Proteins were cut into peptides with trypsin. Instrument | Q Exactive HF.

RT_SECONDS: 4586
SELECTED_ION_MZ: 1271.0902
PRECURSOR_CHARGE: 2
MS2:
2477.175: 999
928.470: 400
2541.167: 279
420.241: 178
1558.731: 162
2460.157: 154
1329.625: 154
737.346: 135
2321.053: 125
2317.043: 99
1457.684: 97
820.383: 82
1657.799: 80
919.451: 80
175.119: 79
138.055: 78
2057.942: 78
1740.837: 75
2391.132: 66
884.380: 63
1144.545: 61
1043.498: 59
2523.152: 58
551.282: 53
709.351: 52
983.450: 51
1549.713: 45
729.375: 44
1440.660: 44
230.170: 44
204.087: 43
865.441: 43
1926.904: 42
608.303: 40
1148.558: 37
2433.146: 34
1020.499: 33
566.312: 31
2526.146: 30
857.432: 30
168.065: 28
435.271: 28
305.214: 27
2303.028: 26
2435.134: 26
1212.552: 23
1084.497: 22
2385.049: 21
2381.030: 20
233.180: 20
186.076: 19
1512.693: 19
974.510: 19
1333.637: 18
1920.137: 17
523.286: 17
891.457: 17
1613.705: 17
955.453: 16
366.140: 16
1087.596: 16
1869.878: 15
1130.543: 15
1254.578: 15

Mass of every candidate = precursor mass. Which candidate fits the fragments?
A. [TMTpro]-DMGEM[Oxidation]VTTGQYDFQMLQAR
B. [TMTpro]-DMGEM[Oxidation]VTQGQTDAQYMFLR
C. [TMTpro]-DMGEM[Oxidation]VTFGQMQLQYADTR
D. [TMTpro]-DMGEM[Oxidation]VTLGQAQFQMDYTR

Option B.

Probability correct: 99%
Peak assignments:
ion	m/z
y7	928.470
precursor	2541.167
b1	420.241
y13	1558.731
y11	1329.625
b4	737.346
y12	1457.684
b5-CH4SO	820.383
y14	1657.799
b6-CH4SO	919.451
y1	175.119
y18-CH4SO	2057.942
y15-CH4SO	1740.837
b5	884.380
y9	1144.545
y8	1043.498
b2	551.282
a4	709.351
b6	983.450
b12-CH4SO	1549.713
y5	729.375
y12-NH3	1440.660
y17-CH4SO	1926.904
b3	608.303
b8-CH4SO	1148.558
b7-CH4SO	1020.499
y4	566.312
y6	857.432
y3	435.271
intact tag	305.214
b8	1212.552
b7	1084.497
b10-CH4SO	1333.637
a2	523.286
b12	1613.705
a6	955.453
y16-CH4SO	1869.878